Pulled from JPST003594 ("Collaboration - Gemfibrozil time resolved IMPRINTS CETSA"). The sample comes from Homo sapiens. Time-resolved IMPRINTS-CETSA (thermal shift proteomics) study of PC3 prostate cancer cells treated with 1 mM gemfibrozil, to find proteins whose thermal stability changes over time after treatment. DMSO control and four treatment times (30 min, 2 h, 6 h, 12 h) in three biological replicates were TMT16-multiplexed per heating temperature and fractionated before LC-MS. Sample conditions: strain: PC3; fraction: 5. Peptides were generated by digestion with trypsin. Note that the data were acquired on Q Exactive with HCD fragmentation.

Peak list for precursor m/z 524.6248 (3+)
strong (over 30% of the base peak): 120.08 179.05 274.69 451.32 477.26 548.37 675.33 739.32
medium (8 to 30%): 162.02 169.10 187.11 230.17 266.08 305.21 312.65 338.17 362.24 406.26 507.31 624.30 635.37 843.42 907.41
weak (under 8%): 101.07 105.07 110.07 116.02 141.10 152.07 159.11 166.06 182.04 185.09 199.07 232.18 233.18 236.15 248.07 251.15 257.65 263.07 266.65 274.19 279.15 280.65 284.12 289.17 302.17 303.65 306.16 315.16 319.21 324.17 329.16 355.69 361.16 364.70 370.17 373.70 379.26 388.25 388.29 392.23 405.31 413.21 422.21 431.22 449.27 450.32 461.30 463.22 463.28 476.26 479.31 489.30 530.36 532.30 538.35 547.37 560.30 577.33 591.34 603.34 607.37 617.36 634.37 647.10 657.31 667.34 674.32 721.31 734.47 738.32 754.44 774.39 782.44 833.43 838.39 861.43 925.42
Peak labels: 451.32 -> y1, 548.37 -> y2, 274.69 -> y2^2+, 734.47 -> y4, 362.24 -> b1, 477.26 -> b2, 624.30 -> b3, 739.32 -> b4, 838.39 -> b5, 925.42 -> b6, 530.36 -> y2-H2O, 560.30 -> b3-CH4SO, 675.33 -> b4-CH4SO, 721.31 -> b4-H2O, 774.39 -> b5-CH4SO, 861.43 -> b6-CH4SO, 907.41 -> b6-H2O, 449.27 -> a2, 305.21 -> whole tag
Top candidate: [+304.2071]-GDM[+15.9949]DVSVPK[+304.2071] (prob. 0.99)
Precursor error: +0.2 ppm
Explained intensity: 47%
Backbone bonds with an ion: 8 of 8
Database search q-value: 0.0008
Source protein: Neuroblast differentiation-associated protein AHNAK (AHNAK, Q09666)
Observed mass: 1570.853 Da